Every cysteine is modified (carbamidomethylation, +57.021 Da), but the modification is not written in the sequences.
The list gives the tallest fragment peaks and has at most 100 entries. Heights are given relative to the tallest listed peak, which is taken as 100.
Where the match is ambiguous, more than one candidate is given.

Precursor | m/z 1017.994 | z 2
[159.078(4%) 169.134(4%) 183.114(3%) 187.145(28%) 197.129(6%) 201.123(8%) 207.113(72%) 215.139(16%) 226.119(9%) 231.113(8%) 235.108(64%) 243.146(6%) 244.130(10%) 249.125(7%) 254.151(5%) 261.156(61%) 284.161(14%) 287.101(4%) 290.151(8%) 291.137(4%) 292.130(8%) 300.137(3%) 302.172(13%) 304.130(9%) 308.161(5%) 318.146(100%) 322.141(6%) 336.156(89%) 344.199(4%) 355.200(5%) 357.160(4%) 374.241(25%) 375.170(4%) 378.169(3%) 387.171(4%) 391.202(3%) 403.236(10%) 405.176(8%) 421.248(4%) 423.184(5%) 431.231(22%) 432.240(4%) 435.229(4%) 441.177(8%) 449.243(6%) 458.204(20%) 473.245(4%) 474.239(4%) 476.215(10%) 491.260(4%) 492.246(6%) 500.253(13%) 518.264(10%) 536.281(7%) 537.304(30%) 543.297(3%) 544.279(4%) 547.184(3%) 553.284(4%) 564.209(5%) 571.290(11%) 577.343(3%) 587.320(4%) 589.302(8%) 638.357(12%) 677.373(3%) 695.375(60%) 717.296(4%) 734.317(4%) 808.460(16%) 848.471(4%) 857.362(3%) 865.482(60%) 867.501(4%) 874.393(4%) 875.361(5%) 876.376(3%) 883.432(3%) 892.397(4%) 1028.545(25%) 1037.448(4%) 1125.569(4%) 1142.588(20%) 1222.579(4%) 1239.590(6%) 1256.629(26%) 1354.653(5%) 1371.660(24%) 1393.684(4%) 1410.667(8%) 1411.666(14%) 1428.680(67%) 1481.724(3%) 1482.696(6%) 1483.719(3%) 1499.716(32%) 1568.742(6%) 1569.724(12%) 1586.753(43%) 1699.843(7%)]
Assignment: SFTLSAGN(+0.98)NNYGLGTYINK (98%)
PTMs: deamidation on N8 | Chemical formula: C90H135N23O31 | Calculated mass: 2033.9694 Da | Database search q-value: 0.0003 | Residues whose order the peaks leave open: S1-F2, N18-K19
Labelled peaks: y2 at 261.156, y3 at 374.241, y4 at 537.304, y5 at 638.357, y6 at 695.375, y7 at 808.460, y8 at 865.482, y9 at 1028.545, y10 at 1142.588, y11 at 1256.629, y12 at 1371.660, y13 at 1428.680, y14 at 1499.716, y15 at 1586.753, y16 at 1699.843, b2 at 235.108, b3 at 336.156, b4 at 449.243, y2-H2O at 243.146, y2-NH3 at 244.130, y10-NH3 at 1125.569, y13-H2O at 1410.667, y13-NH3 at 1411.666, y14-NH3 at 1482.696, y15-H2O at 1568.742, y15-NH3 at 1569.724, b3-H2O at 318.146, b4-H2O at 431.231, b5-H2O at 518.264, b6-H2O at 589.302, b9-NH3 at 876.376, a2 at 207.113, a3 at 308.161, a4 at 421.248, int. SA at 159.078, int. LS-H2O at 183.114, int. TL-CO at 187.145, int. TL-H2O at 197.129, int. LS at 201.123, int. TL at 215.139, int. FT-H2O at 231.113, int. FT at 249.125, int. TLS-H2O at 284.161, int. GN(+0.98)N at 287.101, int. TLS at 302.172, int. GTY-H2O at 304.130, int. GTY at 322.141, int. YIN at 391.202, int. LGTY at 435.229, int. TYIN at 492.246

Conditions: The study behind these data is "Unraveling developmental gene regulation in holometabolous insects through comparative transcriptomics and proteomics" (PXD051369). organism=Bombyx mori. Sample details: material: whole animal; time: pupa, day 3 post-pupation; stage: pupa. Digested with trypsin. Fragmentation was carried out by HCD, with Orbitrap Exploris 480 as the instrument.